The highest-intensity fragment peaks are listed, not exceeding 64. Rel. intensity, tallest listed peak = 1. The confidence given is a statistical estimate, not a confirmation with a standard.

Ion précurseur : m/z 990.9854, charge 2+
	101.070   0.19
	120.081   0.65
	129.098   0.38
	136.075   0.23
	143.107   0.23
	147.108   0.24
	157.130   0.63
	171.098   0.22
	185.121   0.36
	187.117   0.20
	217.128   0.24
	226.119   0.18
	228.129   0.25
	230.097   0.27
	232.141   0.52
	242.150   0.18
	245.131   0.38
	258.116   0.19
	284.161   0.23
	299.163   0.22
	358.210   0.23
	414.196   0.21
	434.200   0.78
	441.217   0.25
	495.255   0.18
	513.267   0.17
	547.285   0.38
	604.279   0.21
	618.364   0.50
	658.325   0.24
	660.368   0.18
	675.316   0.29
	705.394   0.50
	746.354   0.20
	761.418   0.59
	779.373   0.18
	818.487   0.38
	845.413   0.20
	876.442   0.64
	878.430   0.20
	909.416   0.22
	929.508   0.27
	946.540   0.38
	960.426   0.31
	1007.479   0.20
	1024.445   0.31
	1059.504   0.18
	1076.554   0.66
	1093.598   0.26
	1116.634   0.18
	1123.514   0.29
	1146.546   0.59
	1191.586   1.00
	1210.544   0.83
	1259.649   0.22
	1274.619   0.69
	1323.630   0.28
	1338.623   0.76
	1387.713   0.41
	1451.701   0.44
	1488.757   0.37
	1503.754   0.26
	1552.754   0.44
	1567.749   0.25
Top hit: AINDPFISVDYAAYM(ox)FK
Probability: 0.90
Theoretical neutral mass: 1979.9339 Da
Mass error: +11.3 ppm
Intensity explained: 25%
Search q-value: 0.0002
Observed mass: 1979.956 Da
Matched peaks:
y10: 1210.544
F immonium: 120.081
y10-CH4SO: 1146.546
y8: 1024.445
y9: 1123.514
y5: 675.316
y11: 1323.630
y13-CH4SO: 1503.754
y3: 441.217
y13: 1567.749
b6: 658.325
Y immonium: 136.075
y7: 909.416
y4: 604.279
b4: 414.196
y7-CH4SO: 845.413
y6: 746.354

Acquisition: Proteins were proteolysed with trypsin.